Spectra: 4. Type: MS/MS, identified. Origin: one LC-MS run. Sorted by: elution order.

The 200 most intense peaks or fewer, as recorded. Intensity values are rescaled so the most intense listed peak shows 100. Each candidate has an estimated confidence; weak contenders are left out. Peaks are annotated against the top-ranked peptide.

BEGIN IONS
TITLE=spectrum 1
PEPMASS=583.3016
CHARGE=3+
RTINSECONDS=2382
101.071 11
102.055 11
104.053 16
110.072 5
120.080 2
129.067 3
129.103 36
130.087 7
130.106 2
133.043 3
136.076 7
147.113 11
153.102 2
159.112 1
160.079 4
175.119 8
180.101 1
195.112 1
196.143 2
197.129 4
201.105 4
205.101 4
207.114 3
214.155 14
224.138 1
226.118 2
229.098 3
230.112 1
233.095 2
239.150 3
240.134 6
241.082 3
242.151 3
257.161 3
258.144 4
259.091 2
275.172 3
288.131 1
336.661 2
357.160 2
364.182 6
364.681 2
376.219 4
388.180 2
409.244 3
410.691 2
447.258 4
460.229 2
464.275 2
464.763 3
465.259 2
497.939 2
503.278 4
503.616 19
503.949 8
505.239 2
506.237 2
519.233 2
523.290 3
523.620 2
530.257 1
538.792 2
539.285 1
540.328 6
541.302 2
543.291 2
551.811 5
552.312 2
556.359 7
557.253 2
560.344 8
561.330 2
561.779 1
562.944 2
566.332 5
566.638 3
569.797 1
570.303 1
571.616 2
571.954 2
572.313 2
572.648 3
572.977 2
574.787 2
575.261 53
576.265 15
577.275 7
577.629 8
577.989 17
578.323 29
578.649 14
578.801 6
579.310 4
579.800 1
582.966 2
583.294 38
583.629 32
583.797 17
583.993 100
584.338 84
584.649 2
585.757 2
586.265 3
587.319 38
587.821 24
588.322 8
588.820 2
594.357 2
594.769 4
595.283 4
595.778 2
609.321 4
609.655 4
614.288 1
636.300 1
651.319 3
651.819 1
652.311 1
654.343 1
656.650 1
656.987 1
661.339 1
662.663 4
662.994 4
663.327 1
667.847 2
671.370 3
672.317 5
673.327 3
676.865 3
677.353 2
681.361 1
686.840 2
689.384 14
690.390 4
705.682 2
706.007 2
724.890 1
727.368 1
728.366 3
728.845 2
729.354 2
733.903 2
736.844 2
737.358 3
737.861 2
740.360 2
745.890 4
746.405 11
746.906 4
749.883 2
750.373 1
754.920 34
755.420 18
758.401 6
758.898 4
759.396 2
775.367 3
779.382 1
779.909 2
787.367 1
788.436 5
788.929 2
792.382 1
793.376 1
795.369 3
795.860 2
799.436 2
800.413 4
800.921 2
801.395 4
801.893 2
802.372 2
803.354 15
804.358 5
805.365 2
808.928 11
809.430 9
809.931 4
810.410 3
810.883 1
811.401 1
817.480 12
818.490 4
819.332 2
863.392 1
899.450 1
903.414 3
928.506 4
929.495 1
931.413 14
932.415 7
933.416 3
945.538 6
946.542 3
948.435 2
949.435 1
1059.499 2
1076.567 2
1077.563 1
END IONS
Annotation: 147.113 y1 +K, 275.172 y2 +Q, 376.219 y3 +T, 447.258 y4 +A, 560.344 y5 +L, 689.384 y6 +E, 817.480 y7 +K, 409.244 y7 2+, 945.538 y8 +Q, 538.792 y9 2+ +M, 587.319 y10 2+ +P, 758.401 y13 2+ +ARD, 808.928 y14 2+ +T, 233.095 b2 +MT, 460.229 b4 +AR, 575.261 b5 +D, 288.131 b5 2+, 672.317 b6 +P, 336.661 b6 2+, 803.354 b7 +M, 931.413 b8 +Q, 1059.499 b9 +K, 530.257 b9 2+, 651.319 b11 2+ +EL, 686.840 b12 2+ +A, 737.358 b13 2+ +T, 801.395 b14 2+ +Q, 129.103 y1-H2O, 130.087 y1-NH3, 257.161 y2-H2O, 258.144 y2-NH3, 180.101 y3-NH3 2+, 671.370 y6-H2O, 928.506 y8-NH3, 464.763 y8-NH3 2+, 578.801 y10-NH3 2+, 749.883 y13-NH3 2+, 800.413 y14-NH3 2+, 557.253 b5-H2O, 586.265 b10-NH3 2+, 728.366 b13-H2O 2+, 728.845 b13-NH3 2+, 792.382 b14-H2O 2+, 205.101 a2, 903.414 a8, 577.629 p-NH3 3+, 230.112 internal TQ, 357.160 internal PMQ, 101.071 imm(Q), 102.055 imm(E), 104.053 imm(M), 130.106 y1-H2O 13C, 576.265 b5 13C, 587.821 y10 2+ 13C, 588.322 y10 2+ 13C2, 588.820 y10 2+ 13C3, 651.819 b11 2+ 13C, 690.390 y6 13C, 729.354 b13-NH3 2+ 13C, 737.861 b13 2+ 13C, 758.898 y13 2+ 13C, 759.396 y13 2+ 13C2, 800.921 y14-NH3 2+ 13C, 801.893 b14 2+ 13C, 804.358 b7 13C, 805.365 b7 13C2, 809.430 y14 2+ 13C, 809.931 y14 2+ 13C2, 818.490 y7 13C, 932.415 b8 13C, 933.416 b8 13C2, 946.542 y8 13C
ID: MTARDPMQKELATQK
Match probability: 99%
Lower-ranked matches: none close

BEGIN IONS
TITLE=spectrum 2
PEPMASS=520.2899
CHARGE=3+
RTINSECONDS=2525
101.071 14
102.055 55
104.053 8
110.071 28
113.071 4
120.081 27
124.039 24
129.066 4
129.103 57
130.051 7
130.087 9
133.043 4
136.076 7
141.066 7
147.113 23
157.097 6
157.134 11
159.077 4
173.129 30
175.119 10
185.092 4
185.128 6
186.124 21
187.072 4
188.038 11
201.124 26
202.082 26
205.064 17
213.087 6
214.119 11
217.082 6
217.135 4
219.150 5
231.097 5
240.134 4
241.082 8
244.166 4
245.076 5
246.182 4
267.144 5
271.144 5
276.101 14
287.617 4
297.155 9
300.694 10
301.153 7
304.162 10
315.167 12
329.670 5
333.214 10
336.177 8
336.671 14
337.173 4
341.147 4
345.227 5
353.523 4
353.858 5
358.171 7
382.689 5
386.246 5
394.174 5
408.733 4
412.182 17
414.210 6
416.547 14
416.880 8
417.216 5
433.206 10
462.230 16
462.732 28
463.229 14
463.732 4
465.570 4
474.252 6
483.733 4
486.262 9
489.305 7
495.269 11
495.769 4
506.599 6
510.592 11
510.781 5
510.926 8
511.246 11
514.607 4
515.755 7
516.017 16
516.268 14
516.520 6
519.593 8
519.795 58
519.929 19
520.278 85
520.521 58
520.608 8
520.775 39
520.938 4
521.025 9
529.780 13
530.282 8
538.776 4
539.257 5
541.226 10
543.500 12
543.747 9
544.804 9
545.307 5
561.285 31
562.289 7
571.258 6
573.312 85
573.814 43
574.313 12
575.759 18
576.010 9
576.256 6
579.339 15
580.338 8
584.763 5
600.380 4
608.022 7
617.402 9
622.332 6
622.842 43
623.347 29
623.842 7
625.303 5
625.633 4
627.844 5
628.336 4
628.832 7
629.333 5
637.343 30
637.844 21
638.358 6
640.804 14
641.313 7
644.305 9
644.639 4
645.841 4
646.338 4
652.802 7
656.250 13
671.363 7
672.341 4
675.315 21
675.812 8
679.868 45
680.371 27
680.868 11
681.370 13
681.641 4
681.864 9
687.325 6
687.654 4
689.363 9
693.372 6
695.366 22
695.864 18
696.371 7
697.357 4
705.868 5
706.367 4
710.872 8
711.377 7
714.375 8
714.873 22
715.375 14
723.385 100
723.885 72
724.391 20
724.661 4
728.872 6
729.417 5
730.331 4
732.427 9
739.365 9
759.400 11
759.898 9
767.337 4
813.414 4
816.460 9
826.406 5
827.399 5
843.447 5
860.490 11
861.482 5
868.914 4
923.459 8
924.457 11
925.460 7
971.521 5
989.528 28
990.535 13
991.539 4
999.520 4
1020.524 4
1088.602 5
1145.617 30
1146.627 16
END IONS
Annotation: 147.113 y1 +K, 246.182 y2 +V, 333.214 y3 +S, 489.305 y5 +GV, 617.402 y6 +K, 732.427 y7 +D, 860.490 y8 +Q, 989.528 y9 +E, 495.269 y9 2+, 1088.602 y10 +V, 544.804 y10 2+, 1145.617 y11 +G, 573.312 y11 2+, 622.842 y12 2+ +V, 679.868 y13 2+ +N, 723.385 y14 2+ +S, 201.124 b2 +IS, 315.167 b3 +N, 129.103 y1-H2O, 130.087 y1-NH3, 971.521 y9-H2O, 486.262 y9-H2O 2+, 714.375 y14-H2O 2+, 714.873 y14-NH3 2+, 297.155 b3-H2O, 173.129 a2, 514.607 p-NH3 3+, 301.153 internal SNV, 358.171 internal SNVG, 101.071 imm(Q), 102.055 imm(E), 495.769 y9 2+ 13C, 545.307 y10 2+ 13C, 573.814 y11 2+ 13C, 574.313 y11 2+ 13C2, 623.347 y12 2+ 13C, 680.371 y13 2+ 13C, 680.868 y13 2+ 13C2, 681.370 y13 2+ 13C3, 715.375 y14-NH3 2+ 13C, 723.885 y14 2+ 13C, 724.391 y14 2+ 13C2, 990.535 y9 13C, 991.539 y9 13C2, 1146.627 y11 13C
ID: ISNVGVEQDKGVSVK
Match probability: 99%
Lower-ranked matches: none close
Apparently also in the isolation window: GM[+15.9949]AIEDPSC[+57.0215]PHGIR, charge 3, m/z 519.24; its peaks: 175.119 y1, 205.064 b2, 276.101 b3, 345.227 y3, 579.339 y5, 739.365 y6, 826.406 y7, 923.459 y8

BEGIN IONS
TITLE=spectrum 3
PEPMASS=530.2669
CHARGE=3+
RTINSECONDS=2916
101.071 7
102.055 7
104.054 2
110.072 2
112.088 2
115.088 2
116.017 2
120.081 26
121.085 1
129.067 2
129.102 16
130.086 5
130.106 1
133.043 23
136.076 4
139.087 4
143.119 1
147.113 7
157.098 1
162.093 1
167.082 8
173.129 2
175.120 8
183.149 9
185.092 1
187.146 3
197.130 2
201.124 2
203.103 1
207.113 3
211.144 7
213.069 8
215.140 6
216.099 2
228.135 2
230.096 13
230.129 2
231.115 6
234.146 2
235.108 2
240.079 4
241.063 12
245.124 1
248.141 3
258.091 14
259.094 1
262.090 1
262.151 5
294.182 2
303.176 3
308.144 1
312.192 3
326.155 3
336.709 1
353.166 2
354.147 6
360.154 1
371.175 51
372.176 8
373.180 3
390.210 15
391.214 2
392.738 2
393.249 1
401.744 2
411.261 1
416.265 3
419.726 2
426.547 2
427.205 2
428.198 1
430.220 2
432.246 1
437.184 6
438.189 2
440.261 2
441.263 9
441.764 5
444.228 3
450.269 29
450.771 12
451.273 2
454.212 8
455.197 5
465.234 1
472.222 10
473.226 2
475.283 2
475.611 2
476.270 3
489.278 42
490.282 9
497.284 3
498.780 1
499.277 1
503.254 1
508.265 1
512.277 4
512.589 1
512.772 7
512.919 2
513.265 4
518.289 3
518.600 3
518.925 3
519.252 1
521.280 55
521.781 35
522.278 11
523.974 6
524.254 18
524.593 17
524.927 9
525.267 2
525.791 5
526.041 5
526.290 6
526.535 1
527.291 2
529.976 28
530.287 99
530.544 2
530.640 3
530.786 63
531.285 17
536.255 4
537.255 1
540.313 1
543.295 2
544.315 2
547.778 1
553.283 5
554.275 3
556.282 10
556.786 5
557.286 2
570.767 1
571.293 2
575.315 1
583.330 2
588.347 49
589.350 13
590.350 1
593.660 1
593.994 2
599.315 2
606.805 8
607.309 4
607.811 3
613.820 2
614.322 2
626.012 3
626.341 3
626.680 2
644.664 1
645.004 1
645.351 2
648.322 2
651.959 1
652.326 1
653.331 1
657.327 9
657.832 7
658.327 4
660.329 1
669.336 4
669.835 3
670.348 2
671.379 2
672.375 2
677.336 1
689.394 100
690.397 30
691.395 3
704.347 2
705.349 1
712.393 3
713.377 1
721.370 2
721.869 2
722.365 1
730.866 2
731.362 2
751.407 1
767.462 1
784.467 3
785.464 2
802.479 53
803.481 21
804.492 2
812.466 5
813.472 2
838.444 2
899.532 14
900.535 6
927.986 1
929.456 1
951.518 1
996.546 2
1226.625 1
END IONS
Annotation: 147.113 y1 +K, 234.146 y2 +S, 432.246 y4 +PT, 751.407 y6 +RY, 838.444 y7 +S, 419.726 y7 2+, 951.518 y8 +L, 476.270 y8 2+, 556.282 y9 2+ +C[+57.0215], 606.805 y10 2+ +T, 657.327 y11 2+ +T, 730.866 y12 2+ +F, 129.102 y1-H2O, 130.086 y1-NH3, 547.778 y9-NH3 2+, 648.322 y11-H2O 2+, 360.154 b3-NH3, 570.767 b9-NH3 2+, 101.071 a1, 248.141 a2, 112.088 imm(R-NH3), 120.081 imm(F), 133.043 imm(C(cam)), 136.076 imm(Y), 121.085 imm(F) 13C, 130.106 y1-H2O 13C, 556.786 y9 2+ 13C, 557.286 y9 2+ 13C2, 607.309 y10 2+ 13C, 607.811 y10 2+ 13C2, 657.832 y11 2+ 13C, 731.362 y12 2+ 13C
ID: QFTTC[+57.0215]LSRYPTSK
Match probability: 90%
Lower-ranked matches: none close
Apparently also in the isolation window: C[+57.0215]PLTVVQSR, charge 2, m/z 530.29; its peaks: 175.120 y1, 258.091 b2, 262.151 y2, 371.175 b3, 390.210 y3, 472.222 b4, 489.278 y4, 571.293 b5, 588.347 y5, 689.394 y6, 802.479 y7, 899.532 y8

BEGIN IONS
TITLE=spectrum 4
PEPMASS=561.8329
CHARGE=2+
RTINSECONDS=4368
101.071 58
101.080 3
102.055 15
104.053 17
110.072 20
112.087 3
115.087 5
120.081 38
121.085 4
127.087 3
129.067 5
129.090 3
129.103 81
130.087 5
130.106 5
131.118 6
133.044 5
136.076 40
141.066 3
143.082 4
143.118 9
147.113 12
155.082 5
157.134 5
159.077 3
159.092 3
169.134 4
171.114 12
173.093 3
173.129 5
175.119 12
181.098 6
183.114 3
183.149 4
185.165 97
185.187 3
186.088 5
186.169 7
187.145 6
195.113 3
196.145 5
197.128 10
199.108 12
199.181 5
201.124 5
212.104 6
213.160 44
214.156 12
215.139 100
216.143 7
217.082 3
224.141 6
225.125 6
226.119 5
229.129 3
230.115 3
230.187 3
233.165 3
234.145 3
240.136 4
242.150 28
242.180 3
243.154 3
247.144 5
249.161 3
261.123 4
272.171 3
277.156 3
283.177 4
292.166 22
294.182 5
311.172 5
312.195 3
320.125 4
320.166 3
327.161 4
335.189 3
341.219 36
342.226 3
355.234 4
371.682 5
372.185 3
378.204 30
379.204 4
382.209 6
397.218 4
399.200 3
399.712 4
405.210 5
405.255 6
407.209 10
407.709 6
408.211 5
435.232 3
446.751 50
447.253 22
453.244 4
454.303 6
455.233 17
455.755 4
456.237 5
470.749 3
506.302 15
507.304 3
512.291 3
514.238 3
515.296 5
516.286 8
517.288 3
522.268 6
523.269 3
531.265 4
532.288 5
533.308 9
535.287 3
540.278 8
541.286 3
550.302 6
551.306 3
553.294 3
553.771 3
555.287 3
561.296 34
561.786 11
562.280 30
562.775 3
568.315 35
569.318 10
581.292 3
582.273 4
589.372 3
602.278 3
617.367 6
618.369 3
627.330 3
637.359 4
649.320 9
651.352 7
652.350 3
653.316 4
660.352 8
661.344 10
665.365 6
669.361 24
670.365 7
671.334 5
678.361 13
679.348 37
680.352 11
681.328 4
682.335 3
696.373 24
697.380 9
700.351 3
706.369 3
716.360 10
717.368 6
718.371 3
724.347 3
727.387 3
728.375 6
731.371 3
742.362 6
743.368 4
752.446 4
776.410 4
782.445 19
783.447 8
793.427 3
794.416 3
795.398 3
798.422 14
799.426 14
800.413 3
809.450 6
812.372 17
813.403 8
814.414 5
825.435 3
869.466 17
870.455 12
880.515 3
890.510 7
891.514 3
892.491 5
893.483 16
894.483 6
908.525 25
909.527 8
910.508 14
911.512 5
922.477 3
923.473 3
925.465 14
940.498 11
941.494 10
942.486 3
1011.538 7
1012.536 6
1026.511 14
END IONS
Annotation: 215.139 y2 +PV, 378.204 y3 +Y, 506.302 y4 +K, 669.361 y5 +Y, 782.445 y6 +L, 910.508 y7 +Q, 455.755 y7 2+, 213.160 b2 +VL, 341.219 b3 +Q, 454.303 b4 +L, 617.367 b5 +Y, 908.525 b7 +KY, 197.128 y2-H2O, 893.483 y7-NH3, 890.510 b7-H2O, 185.165 a2, 589.372 a5, 355.234 internal LQL, 455.233 internal YKY, 533.308 internal QLYK, 568.315 internal LYKY, 101.071 imm(Q), 136.076 imm(Y), 186.169 a2 13C, 216.143 y2 13C, 342.226 b3 13C, 379.204 y3 13C, 456.237 internal YKY 13C, 507.304 y4 13C, 569.318 internal LYKY 13C, 618.369 b5 13C, 670.365 y5 13C, 783.447 y6 13C, 891.514 b7-H2O 13C, 894.483 y7-NH3 13C, 909.527 b7 13C, 911.512 y7 13C
ID: VLQLYKYPV
Match probability: 99%
Lower-ranked matches: none close

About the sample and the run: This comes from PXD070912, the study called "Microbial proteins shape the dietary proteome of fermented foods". Sample details: material: tempeh; extract: SDS lysate, S-Trap tryptic peptides. Enzyme used for proteolysis: trypsin. Instrument = Orbitrap Exploris 480; fragmentation = HCD.